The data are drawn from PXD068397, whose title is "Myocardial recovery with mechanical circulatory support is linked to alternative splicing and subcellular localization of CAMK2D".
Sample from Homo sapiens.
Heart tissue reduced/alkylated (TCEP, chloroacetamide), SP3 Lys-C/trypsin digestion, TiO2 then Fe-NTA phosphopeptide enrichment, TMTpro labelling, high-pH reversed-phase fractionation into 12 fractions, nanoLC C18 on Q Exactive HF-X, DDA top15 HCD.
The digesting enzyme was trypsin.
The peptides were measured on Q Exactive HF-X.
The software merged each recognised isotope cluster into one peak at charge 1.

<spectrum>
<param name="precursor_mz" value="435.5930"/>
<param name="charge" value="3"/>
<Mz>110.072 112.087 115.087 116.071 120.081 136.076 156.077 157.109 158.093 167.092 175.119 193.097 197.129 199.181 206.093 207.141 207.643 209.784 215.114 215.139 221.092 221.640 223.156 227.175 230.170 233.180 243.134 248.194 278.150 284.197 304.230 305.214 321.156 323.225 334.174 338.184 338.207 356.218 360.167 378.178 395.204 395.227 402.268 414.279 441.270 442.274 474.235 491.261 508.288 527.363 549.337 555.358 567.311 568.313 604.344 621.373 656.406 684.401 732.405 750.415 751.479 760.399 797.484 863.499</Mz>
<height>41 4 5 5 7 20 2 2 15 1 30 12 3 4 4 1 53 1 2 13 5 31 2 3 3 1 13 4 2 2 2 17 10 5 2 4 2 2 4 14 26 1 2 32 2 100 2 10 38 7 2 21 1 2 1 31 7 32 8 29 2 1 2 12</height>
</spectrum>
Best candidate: (+304.21)-HLEILGYR, 0.99
Modifications: a TMTpro tag on the N-terminus; Formula: C54[13C]7H98N14[15N]2O15; Monoisotopic mass: 1303.7573 Da; Precursor mass error: -0.1 ppm; Bond coverage: 7 of 7; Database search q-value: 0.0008; Source protein: FAST kinase domain-containing protein 1, mitochondrial (FASTKD1, Q53R41); Protein positions: 804-811; Neutral mass: 1303.757 Da; Order not shown by the fragments: none
What each peak is: 175.12 = y1 +R; 338.18 = y2 +Y; 395.20 = y3 +G; 508.29 = y4 +L; 621.37 = y5 +I; 750.42 = y6 +E; 863.50 = y7 +L; 442.27 = b1 +(+304.21)-H; 221.64 = b1^2+; 555.36 = b2 +L; 684.40 = b3 +E; 797.48 = b4 +I; 157.11 = y1-H2O; 158.09 = y1-NH3; 321.16 = y2-NH3; 378.18 = y3-NH3; 491.26 = y4-NH3; 604.34 = y5-NH3; 732.41 = y6-H2O; 414.28 = a1; 527.36 = a2; 656.41 = a3; 193.10 = int(GY-CO); 199.18 = int(IL-CO); 215.14 = int(LE-CO); 221.09 = int(GY); 227.18 = int(IL); 243.13 = int(LE); 284.20 = int(ILG); 334.17 = int(LGY); 338.21 = int(LEI-H2O); 356.22 = int(LEI); 110.07 = imm H; 112.09 = imm R-NH3; 136.08 = imm Y; 305.21 = intact tag